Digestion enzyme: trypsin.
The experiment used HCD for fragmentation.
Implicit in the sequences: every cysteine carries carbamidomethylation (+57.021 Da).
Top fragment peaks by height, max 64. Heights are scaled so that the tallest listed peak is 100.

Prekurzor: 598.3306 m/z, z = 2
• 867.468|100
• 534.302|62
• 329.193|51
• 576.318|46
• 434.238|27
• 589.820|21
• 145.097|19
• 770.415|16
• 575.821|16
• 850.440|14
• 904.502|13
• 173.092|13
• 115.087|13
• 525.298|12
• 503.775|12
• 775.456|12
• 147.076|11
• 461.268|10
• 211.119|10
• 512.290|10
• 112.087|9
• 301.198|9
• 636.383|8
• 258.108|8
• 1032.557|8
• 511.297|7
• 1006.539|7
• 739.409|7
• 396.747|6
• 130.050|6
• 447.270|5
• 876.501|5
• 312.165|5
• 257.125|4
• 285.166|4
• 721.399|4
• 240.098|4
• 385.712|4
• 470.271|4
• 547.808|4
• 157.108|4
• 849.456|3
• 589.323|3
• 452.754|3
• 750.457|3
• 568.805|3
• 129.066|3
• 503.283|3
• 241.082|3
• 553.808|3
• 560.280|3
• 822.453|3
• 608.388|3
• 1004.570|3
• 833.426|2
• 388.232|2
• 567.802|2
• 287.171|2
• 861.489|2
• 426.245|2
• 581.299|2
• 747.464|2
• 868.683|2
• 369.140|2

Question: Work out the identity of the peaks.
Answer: y1 +Q (147.076); y4 +REQ (560.280); y6 +PL (770.415); y6²⁺ (385.712); y7 +P (867.468); y7²⁺ (434.238); y8²⁺ +R (512.290); y9²⁺ +A (547.808); b2 +TA (173.092); b3 +R (329.193); b4 +P (426.245); b6 +PL (636.383); b7²⁺ +R (396.747); b8²⁺ +E (461.268); b9²⁺ +Q (525.298); y1-H2O (129.066); y1-NH3 (130.050); y2-H2O (257.125); y2-NH3 (258.108); y7-H2O (849.456); y7-NH3 (850.440); y8-NH3 (1006.539); y8-H2O²⁺ (503.283); y8-NH3²⁺ (503.775); b3-NH3 (312.165); b7-NH3 (775.456); b7-NH3²⁺ (388.232); b8-NH3 (904.502); b8-NH3²⁺ (452.754); b9-NH3 (1032.557); a2 (145.097); a3 (301.198); a6 (608.388); precursor-H2O²⁺ (589.323); precursor-NH3²⁺ (589.820); int PPLREQ (721.399); imm(R-NH3) (112.087)

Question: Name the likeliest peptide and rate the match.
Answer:
- TARPPLREQQ, probability 0.99

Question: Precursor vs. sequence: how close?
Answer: m/z calculated: 598.3307. Resulting error: -0.2 ppm.

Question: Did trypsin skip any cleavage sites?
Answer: Yes, 1: after R7.

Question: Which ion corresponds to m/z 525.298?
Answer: The signal at m/z 525.298 corresponds to b9²⁺, namely the first 9 residues (TARPPLREQ), charge 2+.

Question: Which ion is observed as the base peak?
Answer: The peak at m/z 867.468 comes from y7, that is, the last 7 residues (PPLREQQ), charge 1+.